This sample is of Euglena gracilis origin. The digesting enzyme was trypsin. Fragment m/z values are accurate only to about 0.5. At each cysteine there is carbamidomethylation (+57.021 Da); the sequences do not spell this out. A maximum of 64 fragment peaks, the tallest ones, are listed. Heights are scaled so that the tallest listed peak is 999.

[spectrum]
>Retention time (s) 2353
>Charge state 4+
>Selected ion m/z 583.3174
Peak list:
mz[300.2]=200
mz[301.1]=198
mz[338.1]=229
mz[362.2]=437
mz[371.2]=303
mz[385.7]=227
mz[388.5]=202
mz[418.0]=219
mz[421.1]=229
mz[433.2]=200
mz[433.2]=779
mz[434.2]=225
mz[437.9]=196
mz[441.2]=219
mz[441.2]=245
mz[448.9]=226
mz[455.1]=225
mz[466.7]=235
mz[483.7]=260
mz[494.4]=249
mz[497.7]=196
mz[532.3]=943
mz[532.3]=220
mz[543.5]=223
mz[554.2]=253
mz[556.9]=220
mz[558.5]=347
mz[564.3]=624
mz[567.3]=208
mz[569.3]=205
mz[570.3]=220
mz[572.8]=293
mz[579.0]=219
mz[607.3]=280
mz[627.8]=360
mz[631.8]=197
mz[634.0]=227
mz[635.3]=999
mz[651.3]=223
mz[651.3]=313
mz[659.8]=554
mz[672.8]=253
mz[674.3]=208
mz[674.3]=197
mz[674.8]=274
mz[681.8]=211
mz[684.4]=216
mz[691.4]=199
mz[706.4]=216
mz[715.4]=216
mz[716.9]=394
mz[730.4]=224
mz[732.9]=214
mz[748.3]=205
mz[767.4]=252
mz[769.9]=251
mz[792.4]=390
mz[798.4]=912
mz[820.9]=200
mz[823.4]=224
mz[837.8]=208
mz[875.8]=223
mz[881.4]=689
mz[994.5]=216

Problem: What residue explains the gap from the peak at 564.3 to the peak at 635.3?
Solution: Subtraction gives 71.0, which matches the residue mass of alanine (A) (71.0).

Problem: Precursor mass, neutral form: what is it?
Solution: Evaluating 4 × (m/z − 1.00728) gives 2329.240 Da.

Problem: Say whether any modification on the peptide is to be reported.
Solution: Yes. What should be reported: a diglycine remnant of ubiquitin on K12 and oxidation on M14.

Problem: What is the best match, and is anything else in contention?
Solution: EHALLAYTLGVK[+114.0429]QM[+15.9949]IVATNK (secure, 99%)

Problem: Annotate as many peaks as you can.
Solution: 362.2 = y3; 433.2 = y4; 532.3 = y5; 792.4 = y7; 631.8 = y10^2; 659.8 = y11^2; 716.9 = y12^2; 767.4 = y13^2; 338.1 = b3; 564.3 = b5; 635.3 = b6; 798.4 = b7; 706.4 = b12^2; 769.9 = b13^2; 881.4 = b8-18; 994.5 = b9-18; 607.3 = a6; 434.2 = y4 iso1

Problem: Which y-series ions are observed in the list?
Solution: y3, y4, y5, y7, y10, y11, y12 and y13.

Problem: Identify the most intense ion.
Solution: That's b6 at m/z 635.3, in other words the first 6 residues (EHALLA), charge 1+.